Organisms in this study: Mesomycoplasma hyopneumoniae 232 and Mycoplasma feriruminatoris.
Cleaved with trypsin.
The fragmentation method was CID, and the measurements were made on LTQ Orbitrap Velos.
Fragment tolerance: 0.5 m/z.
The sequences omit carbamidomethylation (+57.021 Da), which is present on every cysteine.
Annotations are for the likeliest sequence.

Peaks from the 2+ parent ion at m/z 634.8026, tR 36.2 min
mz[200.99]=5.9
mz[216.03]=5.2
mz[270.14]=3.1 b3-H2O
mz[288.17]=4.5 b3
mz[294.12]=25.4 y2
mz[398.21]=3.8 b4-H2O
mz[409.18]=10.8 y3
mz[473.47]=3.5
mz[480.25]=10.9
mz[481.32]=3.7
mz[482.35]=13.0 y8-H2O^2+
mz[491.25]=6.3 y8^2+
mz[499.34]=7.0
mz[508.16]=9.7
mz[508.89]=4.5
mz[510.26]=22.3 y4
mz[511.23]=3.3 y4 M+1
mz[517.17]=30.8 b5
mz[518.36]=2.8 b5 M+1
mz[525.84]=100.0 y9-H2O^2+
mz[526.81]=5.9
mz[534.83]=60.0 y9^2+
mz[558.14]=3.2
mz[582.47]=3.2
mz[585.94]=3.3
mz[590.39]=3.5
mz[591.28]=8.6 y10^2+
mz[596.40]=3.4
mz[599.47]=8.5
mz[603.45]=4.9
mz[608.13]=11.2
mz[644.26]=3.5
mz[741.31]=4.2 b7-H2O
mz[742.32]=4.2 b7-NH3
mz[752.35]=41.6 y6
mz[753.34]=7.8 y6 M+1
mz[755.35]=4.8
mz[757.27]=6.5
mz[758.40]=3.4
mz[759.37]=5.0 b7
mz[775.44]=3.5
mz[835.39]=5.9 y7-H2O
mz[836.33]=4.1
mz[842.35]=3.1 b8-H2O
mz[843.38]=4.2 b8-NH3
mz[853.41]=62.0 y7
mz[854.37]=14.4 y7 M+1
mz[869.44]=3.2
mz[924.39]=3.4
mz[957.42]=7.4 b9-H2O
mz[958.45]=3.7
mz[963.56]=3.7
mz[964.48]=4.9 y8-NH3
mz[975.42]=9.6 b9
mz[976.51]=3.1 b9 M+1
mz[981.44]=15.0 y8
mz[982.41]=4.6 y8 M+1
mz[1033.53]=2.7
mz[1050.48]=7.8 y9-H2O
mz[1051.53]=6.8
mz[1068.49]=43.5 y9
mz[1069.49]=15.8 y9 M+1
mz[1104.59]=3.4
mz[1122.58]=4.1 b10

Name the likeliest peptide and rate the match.
1) SLSQTNQTDFK - 0.90